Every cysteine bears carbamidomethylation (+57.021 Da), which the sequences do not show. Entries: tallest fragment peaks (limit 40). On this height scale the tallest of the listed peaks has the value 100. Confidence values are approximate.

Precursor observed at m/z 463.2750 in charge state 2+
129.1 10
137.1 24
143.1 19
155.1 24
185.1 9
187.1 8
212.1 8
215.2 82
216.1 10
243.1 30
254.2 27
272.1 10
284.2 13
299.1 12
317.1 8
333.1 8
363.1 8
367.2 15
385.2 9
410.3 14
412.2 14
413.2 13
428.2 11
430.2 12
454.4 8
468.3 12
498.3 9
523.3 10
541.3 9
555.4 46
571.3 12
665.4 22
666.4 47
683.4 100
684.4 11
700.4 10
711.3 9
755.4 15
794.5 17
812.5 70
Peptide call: LEQSTIVK[Label:13C(6)15N(2)]
Chance of being right: 99%
Also possible: none
Mods: a heavy SILAC label on K8; Precursor mass error: -1.8 ppm; Order taken from the database: none
Identified fragments:
| m/z | ion |
|---|---|
| 137.1 | y1-H2O |
| 155.1 | y1 |
| 215.2 | a2 |
| 243.1 | b2 |
| 254.2 | y2 |
| 367.2 | y3 |
| 454.4 | prec-H2O 2+ |
| 468.3 | y4 |
| 541.3 | b5-H2O |
| 555.4 | y5 |
| 665.4 | y6-H2O |
| 666.4 | y6-NH3 |
| 683.4 | y6 |
| 684.4 | y6 13C |
| 812.5 | y7 |

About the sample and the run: Taxonomy: Homo sapiens. Cleavage enzyme: trypsin. Tandem mass spectra were obtained on Orbitrap Ascend by means of HCD fragmentation. The fragment scans are low resolution (about ±0.5 m/z).